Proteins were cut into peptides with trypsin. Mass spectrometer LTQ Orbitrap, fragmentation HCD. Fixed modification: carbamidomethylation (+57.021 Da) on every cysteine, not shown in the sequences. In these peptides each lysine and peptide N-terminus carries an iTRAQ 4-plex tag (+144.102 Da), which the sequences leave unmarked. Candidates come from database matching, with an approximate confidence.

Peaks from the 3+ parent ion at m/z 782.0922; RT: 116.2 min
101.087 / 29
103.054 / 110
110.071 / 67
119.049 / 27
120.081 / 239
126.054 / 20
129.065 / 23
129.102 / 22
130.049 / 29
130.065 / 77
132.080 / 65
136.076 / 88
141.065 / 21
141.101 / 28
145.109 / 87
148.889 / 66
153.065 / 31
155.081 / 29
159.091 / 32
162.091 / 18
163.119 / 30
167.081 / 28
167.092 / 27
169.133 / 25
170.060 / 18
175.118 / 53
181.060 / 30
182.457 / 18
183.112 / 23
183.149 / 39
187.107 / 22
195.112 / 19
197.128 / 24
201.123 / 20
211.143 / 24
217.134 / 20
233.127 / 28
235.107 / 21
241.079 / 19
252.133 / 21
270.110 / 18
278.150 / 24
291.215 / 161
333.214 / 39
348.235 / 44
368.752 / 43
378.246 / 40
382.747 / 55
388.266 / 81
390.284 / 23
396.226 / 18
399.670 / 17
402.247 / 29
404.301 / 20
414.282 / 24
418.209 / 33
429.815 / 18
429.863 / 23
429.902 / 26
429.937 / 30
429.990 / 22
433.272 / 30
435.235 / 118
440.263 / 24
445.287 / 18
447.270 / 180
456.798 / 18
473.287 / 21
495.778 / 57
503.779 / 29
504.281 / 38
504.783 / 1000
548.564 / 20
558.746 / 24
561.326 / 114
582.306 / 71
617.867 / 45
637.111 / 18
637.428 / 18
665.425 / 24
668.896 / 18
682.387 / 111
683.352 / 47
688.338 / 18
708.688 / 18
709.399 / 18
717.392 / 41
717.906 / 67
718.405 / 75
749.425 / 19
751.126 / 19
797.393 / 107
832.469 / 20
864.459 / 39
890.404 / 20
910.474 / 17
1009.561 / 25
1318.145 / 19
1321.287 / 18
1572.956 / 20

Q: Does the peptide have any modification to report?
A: Nope.

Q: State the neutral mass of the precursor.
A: Result 2343.255 Da; calc: (m/z − 1.00728) × 3.

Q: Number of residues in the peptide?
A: Number of residues: 17.

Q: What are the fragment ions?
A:
* 175.118 = y(1) +R
* 435.235 = y(3) +PY
* 582.306 = y(4) +F
* 683.352 = y(5) +T
* 797.393 = y(6) +N
* 910.474 = y(7) +I
* 665.425 = b(3) +FTK
* 333.214 = b(3)²⁺
* 382.747 = b(4)²⁺ +V
* 447.270 = b(5)²⁺ +E
* 504.783 = b(6)²⁺ +D
* 561.326 = b(7)²⁺ +I
* 617.867 = b(8)²⁺ +I
* 682.387 = b(9)²⁺ +E
* 717.906 = b(10)²⁺ +A
* 418.209 = y(3)-NH3
* 495.778 = b(6)-H2O²⁺
* 709.399 = b(10)-NH3²⁺
* 637.428 = a(3)
* 120.081 = Imm-F
* 136.076 = Imm-Y
* 145.109 = whole tag
* 718.405 = b(10)²⁺ 13C

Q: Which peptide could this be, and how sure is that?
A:
  FTKVEDIIEAINTFPYR - 0.99

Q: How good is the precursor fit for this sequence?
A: The theoretical m/z is 782.0979, which gives an error of -7.3 ppm.

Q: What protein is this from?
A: Collagen alpha-1(XII) chain (COL12A1, Q99715), residues 497 to 513.

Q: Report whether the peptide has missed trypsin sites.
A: missed=1; after K3.